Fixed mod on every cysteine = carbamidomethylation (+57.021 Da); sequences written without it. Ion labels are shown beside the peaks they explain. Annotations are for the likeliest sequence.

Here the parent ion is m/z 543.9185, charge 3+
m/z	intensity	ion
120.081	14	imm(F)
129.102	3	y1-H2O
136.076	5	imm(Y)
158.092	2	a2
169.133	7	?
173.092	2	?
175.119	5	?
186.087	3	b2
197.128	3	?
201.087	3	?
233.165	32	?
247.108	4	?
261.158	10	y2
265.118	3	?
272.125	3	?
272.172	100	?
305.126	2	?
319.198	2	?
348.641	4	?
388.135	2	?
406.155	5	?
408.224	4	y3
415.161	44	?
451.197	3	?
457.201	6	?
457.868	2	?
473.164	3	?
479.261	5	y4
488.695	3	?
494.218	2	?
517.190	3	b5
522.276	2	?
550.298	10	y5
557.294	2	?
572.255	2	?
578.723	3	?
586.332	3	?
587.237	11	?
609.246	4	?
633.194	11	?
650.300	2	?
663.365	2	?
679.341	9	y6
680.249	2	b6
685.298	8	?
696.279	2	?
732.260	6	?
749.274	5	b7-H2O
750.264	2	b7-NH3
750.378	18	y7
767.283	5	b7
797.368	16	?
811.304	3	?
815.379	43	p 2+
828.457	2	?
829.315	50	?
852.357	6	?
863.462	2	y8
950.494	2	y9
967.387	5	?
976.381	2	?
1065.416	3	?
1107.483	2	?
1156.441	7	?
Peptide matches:
  NADTDYSIAEAAFNK	99%
Modifications: none; Calculated monoisotopic mass: 1628.7318 Da; Error: +1.1 ppm; Explained intensity: 27%; Bonds covered: 10 of 14; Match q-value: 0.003; Source protein: Maltose/maltodextrin-binding periplasmic protein (malE, P0AEX9); Measured neutral mass: 1628.734 Da; Peptide ends: one end was not made by the enzyme

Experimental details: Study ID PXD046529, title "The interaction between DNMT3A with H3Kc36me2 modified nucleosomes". Source species: Homo sapiens. Digestion was done with trypsin. Spectrometer: Orbitrap Fusion Lumos.